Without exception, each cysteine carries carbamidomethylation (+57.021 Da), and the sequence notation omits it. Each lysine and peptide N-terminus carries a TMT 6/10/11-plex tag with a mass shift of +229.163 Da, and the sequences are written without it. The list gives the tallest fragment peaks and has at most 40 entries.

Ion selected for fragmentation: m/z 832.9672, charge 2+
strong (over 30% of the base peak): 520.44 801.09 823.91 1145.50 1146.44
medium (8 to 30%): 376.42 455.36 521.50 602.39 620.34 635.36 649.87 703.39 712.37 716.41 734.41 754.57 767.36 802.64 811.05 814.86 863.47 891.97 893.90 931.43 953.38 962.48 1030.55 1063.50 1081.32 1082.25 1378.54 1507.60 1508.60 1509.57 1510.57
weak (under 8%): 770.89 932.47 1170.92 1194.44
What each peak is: y1 = 376.42, y3 = 520.44, y4 = 635.36, y5 = 734.41, y6 = 863.47, y7 = 962.48, y8 = 1063.50, y11 = 1378.54, b3 = 455.36, b4 = 602.39, b5 = 703.39, b6 = 802.64, b7 = 931.43, b8 = 1030.55, b9 = 1145.50, y5-H2O = 716.41, parent-H2O++ = 823.91, y3 13C = 521.50, b7 13C = 932.47, b9 13C = 1146.44
Potential peptides:
- GPAFTVEVDGSK [very high]
Molecular formula: C69[13C]8H123N15[15N]2O23
Monoisotopic mass: 1663.9187 Da
Error: +0.7 ppm
Share of listed intensity explained: 60%
Cleavages seen: 9 of 11
Protein: Propionyl-CoA carboxylase alpha chain, mitochondrial (Pcca, Q91ZA3)
Residues: 574-585
Precursor neutral mass: 1663.920 Da
Peptide ends: one end was not made by the enzyme
Order taken from the database: P2-A3, G10-S11

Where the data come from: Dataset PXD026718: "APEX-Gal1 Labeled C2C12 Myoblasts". The analysed material came from Mus musculus. Sample details: strain: C2C12; material: myoblast cells; treatment: APEX-galectin-1 proximity labeling; extract: streptavidin enrichment of biotinylated proteins. Peptides were produced with trypsin as the protease. Fragment spectra were generated by CID and measured on Orbitrap Fusion. Fragment masses are of low resolution, good to about 0.5 m/z.